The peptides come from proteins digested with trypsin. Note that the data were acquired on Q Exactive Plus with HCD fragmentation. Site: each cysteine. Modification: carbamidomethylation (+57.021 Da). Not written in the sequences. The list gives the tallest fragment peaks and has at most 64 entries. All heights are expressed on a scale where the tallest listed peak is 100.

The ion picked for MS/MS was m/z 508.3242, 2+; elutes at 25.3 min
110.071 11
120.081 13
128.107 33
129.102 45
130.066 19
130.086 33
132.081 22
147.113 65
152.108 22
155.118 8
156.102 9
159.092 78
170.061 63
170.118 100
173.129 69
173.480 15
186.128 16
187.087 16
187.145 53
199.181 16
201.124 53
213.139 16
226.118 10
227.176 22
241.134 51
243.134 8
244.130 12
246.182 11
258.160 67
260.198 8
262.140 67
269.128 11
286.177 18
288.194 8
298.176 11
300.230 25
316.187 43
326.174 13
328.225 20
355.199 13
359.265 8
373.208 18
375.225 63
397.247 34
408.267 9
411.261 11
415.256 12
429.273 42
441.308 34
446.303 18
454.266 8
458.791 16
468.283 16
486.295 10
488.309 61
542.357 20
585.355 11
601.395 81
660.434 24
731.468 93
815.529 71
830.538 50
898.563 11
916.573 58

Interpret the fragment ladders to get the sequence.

For the precursor at m/z 508.3242 in charge state 2+, the neutral mass is 1014.634 Da.

The y-ion series, read from the C-terminus, with a start of 19.018 (water plus a proton):
y1 147.113: +128.095 = K
y2 262.140: +115.027 = D
y3 375.225: +113.085 = L/I
y4 488.309: +113.084 = L/I
y5 601.395: +113.086 = L/I
y? 815.529: +214.134 = possibly L/I + T
y? 916.573: +101.044 = T
Delta (MH+ - last y): 99.07 = V

b ions: N-terminus first, starting mass one proton (1.007):
b2 201.124: +200.117 = possibly L/I + S, or T + V
b? 415.256: +214.132 = possibly L/I + T

These steps get as far as VT{214.132}LLLDK, leaving the gaps open. Any L could be I.

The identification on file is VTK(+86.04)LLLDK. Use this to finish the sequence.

214.132 Da is K(+86.04), whose residues add up to 214.132.
Calculated mass 1014.632 Da; observed 1014.634 Da.

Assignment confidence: 90%
Peak assignments:
y1-H2O	129.102
y1-NH3	130.086
y1	147.113
a2	173.129
b2	201.124
y2-H2O	244.130
y2	262.140
y3	375.225
b3-H2O	397.247
y6++	408.267
internal TK(+86.04)L-H2O	411.261
b3	415.256
internal TK(+86.04)L	429.273
internal K(+86.04)LL	441.308
y7++	458.791
y4	488.309
internal TK(+86.04)LL	542.357
y5	601.395
y6	815.529
y7-H2O	898.563
y7	916.573